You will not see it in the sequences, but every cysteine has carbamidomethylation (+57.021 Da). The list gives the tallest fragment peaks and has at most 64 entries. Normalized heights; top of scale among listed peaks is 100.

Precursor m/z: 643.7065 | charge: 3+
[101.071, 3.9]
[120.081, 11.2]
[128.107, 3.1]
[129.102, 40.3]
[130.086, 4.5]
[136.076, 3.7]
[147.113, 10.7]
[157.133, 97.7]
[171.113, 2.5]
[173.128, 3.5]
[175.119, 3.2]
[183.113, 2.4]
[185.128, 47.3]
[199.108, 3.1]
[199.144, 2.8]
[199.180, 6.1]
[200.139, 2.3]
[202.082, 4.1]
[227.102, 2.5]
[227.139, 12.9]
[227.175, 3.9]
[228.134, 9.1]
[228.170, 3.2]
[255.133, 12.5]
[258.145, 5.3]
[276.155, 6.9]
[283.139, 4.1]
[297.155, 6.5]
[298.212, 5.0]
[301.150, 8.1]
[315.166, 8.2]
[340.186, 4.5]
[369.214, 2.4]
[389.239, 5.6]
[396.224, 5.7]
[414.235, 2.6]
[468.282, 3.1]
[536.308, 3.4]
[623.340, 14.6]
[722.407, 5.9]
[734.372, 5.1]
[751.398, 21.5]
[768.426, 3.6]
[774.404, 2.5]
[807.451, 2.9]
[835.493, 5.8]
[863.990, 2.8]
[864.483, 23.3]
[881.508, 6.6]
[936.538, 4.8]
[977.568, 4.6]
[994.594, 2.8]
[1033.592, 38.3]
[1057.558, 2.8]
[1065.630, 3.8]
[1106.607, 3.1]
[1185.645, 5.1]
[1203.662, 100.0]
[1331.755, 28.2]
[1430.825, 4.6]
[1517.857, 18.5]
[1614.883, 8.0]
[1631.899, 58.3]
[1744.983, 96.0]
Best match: AILNSVKPELLQSFLEK
Probability: 0.99
Not ruled out: none
Mods: none | Calculated monoisotopic mass: 1928.0983 Da | Share of listed intensity explained: 85% | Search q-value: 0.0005
Fragment ions: y(1)+ (147.113); y(2)+ (276.155); y(3)+ (389.239); y(4)+ (536.308); y(5)+ (623.340); y(6)+ (751.398); y(7)+ (864.483); y(8)+ (977.568); y(9)+ (1106.607); y(10)+ (1203.662); y(11)+ (1331.755); y(12)+ (1430.825); y(13)+ (1517.857); y(14)+ (1631.899); y(15)+ (1744.983); b(2)+ (185.128); b(3)+ (298.212); b(10)+ (1065.630); y(1)-H2O+ (129.102); y(1)-NH3+ (130.086); y(2)-H2O+ (258.145); y(6)-NH3+ (734.372); y(10)-H2O+ (1185.645); y(14)-NH3+ (1614.883); y(14)-H2O++ (807.451); y(15)-H2O++ (863.990); a(2)+ (157.133); PE-CO internal (199.108); IL-CO internal (199.180); LN-CO internal (200.139); NS internal (202.082); PE internal (227.102); IL internal (227.175); LN internal (228.134); VK internal (228.170); NSV-H2O internal (283.139); LNS-H2O internal (297.155); NSV internal (301.150); LNS internal (315.166); PEL internal (340.186); LNSV internal (414.235); KPEL internal (468.282); imm Q (101.071); imm F (120.081)

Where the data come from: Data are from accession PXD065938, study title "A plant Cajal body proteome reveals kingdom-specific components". In terms of species, the sample is from Nicotiana benthamiana. Experimental condition: material: leaf nuclear fractions and isolated Cajal bodies; extract: fluorescence-activated sorted nuclei and particles, crosslink reversed; method: label-free, Orbitrap Exploris 480, top20 HCD; pooled peak list. Digestion enzyme: trypsin. Multiply charged fragments may be listed at their singly charged m/z, since the data were charge-deconvoluted.